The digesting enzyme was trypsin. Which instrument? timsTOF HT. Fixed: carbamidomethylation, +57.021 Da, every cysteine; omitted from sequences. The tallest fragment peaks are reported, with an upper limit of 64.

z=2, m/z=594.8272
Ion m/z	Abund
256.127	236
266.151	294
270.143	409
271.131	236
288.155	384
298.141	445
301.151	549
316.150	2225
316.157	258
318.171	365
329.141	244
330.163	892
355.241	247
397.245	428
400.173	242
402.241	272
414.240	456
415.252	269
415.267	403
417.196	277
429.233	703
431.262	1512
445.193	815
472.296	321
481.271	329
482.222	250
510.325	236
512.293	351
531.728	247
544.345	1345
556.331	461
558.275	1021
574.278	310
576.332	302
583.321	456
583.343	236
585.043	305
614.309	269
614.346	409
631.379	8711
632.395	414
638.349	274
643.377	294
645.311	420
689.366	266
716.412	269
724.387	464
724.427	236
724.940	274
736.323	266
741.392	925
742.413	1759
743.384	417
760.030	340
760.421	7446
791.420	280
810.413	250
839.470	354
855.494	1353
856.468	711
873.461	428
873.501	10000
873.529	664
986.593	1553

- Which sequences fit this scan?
  SDILESLLNGK
Match probability: 99%

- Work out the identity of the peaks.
  m/z 288.155: a3
m/z 298.141: b3-18
m/z 301.151: y3-17
m/z 316.150: b3
m/z 318.171: y3
m/z 330.163: internal-LES
m/z 414.240: y4-17
m/z 429.233: b4
m/z 431.262: y4
m/z 544.345: y5
m/z 558.275: b5
m/z 614.346: y6-17
m/z 631.379: y6
m/z 645.311: b6
m/z 742.413: y7-18
m/z 743.384: y7-17
m/z 760.421: y7
m/z 855.494: y8-18
m/z 856.468: y8-17
m/z 873.501: y8
m/z 986.593: y9

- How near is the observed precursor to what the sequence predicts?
  Using the theoretical m/z of 594.8272, one obtains an error of +0.1 ppm.

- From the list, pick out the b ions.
  b3, b4, b5 and b6.

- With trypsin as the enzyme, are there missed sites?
  No missed sites.